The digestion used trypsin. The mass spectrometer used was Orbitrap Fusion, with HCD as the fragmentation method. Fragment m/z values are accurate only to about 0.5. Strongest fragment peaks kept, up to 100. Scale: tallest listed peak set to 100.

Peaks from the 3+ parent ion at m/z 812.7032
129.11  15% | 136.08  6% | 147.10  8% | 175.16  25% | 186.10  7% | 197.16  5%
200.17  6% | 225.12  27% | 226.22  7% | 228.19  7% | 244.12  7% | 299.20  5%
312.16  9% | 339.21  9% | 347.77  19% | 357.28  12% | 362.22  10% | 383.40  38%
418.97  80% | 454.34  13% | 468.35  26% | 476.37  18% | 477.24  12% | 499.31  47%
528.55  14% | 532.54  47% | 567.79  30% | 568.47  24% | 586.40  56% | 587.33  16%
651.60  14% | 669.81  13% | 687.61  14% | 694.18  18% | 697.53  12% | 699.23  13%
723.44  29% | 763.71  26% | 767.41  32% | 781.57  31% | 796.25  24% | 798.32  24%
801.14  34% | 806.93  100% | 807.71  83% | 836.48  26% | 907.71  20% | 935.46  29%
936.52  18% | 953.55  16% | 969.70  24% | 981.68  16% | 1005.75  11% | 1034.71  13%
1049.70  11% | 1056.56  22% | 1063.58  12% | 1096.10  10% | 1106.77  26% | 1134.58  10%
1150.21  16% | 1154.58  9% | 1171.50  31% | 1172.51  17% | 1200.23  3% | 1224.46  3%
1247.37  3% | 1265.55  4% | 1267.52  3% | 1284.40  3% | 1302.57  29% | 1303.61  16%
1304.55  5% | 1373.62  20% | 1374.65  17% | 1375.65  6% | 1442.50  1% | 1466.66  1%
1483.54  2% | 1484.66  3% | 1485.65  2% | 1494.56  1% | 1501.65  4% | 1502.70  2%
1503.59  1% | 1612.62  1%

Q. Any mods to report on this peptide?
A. None.

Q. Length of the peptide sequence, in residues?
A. Residue count: 23.

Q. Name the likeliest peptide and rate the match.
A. HSGGHFAAAVQAMDCETHSPQVR
Chance of being right: 99%
Competing matches: none close

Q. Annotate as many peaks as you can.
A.
* 418.97 = b9^2
* 586.40 = y5
* 499.31 = y4
* 532.54 = b11^2
* 383.40 = b8^2
* 801.14 = y14^2
* 767.41 = y22^3
* 1171.50 = y10
* 567.79 = b12^2
* 1302.57 = y11
* 723.44 = y6
* 935.46 = b10
* 225.12 = b2
* 1106.77 = y21^2
* 468.35 = b10^2
* 836.48 = b9 or y15^2
* 175.16 = y1
* 969.70 = b19^2
* 798.32 = b16-NH3^2 or b16-H2O^2
* 1056.56 = y9
* 907.71 = y17^2
* 1373.62 = y12
* 347.77 = b7^2
* 694.18 = b7 or y19-H2O^3
* 1172.51 = y10 iso1
* 1374.65 = y12 iso1
* 953.55 = y8
* 1303.61 = y11 iso1
* 587.33 = y5 iso1
* 1150.21 = y22^2
* 687.61 = y12^2
* 1063.58 = b11
* 1049.70 = y19^2
* 1134.58 = b12
* 362.22 = y6^2
* 339.21 = b4
* 1154.58 = y10-NH3
* 312.16 = b6^2
* 197.16 = a2
* 1501.65 = y13
* 1265.55 = b13
* 1484.66 = y13-NH3
* 1485.65 = y13-NH3 iso1
* 1502.70 = y13 iso1
* 1483.54 = b15
* 1466.66 = b15-NH3
* 1612.62 = b16